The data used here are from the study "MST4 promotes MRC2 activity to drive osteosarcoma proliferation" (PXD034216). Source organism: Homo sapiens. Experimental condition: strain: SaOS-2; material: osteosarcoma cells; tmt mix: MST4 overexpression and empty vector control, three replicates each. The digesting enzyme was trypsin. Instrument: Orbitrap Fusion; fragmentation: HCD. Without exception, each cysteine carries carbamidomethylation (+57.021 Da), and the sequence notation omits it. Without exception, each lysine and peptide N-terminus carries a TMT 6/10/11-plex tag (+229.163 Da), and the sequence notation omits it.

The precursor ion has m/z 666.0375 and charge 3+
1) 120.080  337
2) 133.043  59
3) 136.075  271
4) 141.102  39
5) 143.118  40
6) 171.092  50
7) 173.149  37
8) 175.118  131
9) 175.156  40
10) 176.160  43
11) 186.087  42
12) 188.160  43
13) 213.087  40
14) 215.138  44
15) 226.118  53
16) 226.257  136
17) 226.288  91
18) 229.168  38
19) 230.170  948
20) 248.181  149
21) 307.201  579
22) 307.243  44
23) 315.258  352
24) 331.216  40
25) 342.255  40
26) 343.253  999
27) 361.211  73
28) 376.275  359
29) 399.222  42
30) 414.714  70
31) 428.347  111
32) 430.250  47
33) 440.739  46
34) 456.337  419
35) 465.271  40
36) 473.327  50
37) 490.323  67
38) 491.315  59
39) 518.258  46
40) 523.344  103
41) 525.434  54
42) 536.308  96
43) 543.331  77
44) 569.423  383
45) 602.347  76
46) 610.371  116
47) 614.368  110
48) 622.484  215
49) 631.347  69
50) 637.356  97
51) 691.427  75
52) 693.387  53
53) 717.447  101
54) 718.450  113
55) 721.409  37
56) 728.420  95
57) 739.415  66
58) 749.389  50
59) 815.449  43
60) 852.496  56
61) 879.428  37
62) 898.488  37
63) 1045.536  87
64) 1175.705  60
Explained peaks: y1 +K at 376.28; y2 +F at 523.34; y3 +S at 610.37; y4 +E at 739.42; y5 +L at 852.50; b2 +AE at 430.25; b3 +L at 543.33; b4 +A at 614.37; b5 +N at 728.42; b6 +S at 815.45; b8 +TE at 1045.54; y4-18 at 721.41; y4-18^2 at 361.21; b7-18 at 898.49; F immonium at 120.08; whole tag at 230.17
Top candidate: AELANSTEVLESFK - 0.99
Modifications: only the fixed ones | Error: -1.2 ppm | Explained intensity: 31% | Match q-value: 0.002 | From protein: Integrator complex subunit 10 (INTS10, Q9NVR2) | Protein positions: 401-414 | Taxon: Homo sapiens | Precursor neutral mass: 1995.091 Da | Residues whose order the peaks leave open: A1-E2, T7-E8